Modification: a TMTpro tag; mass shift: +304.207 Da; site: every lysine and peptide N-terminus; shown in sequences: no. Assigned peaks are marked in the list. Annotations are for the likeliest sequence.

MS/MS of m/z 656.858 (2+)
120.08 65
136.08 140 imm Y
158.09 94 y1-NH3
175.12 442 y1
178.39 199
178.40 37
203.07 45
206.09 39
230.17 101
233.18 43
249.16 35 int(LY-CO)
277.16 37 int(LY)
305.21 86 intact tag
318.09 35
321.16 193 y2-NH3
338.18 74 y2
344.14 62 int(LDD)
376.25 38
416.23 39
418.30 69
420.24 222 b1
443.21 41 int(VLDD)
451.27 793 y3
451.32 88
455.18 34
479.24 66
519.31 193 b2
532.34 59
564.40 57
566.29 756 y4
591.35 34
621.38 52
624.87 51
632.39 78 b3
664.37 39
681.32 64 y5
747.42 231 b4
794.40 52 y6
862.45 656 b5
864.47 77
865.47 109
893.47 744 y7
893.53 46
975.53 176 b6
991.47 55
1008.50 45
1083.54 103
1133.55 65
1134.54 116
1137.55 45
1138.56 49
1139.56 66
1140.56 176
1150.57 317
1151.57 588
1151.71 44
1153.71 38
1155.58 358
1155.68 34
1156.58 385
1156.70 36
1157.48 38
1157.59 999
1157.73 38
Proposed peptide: DVLDDLYR
Estimated probability: 0.99
Competing matches: nothing close
PTMs: only the fixed ones
Calculated monoisotopic mass: 1311.6995 Da
Cleavages seen: 7 of 7
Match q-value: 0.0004
Source protein: Mediator of RNA polymerase II transcription subunit 9 (CSE2, P33308)
Precursor neutral mass: 1311.701 Da

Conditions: The analysed material came from Saccharomyces cerevisiae. Sample details: strain: W303; material: cells; genotype: wild type; medium: YEPD (yeast extract, peptone, glucose); method: TMT isobaric labelling. Digestion: trypsin. Note that fragmentation was by HCD.